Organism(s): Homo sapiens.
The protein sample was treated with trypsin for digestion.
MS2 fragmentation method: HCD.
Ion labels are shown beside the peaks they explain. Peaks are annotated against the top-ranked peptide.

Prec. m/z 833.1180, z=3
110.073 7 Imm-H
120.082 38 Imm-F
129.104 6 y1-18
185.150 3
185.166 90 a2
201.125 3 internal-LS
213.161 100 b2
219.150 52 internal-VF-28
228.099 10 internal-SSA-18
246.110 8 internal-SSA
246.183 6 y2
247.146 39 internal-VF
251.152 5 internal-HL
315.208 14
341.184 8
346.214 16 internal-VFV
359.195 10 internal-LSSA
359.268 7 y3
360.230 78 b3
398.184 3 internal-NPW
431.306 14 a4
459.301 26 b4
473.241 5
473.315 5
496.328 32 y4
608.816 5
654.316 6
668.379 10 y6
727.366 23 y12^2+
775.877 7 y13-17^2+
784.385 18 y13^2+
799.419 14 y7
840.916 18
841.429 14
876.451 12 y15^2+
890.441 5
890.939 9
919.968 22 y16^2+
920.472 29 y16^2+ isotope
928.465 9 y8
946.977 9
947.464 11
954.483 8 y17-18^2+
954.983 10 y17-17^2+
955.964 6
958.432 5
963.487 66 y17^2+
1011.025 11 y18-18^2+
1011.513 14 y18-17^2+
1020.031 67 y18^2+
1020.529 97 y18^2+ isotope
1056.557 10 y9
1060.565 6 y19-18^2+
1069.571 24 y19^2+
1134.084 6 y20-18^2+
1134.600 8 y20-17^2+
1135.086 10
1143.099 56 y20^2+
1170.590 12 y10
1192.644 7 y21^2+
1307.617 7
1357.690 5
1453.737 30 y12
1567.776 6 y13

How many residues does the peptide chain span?
22 amino acid residues.

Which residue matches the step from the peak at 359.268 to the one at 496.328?
The residue mass of histidine (H) is 137.059, which matches the gap of 137.060.

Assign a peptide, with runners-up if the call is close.
IVFVLSSALNPWNKEMGDHLVK
Reliability: 0.99
Alternatives: nothing close

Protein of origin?
4-hydroxyphenylpyruvate dioxygenase (HPD, P32754), residues 67 to 88.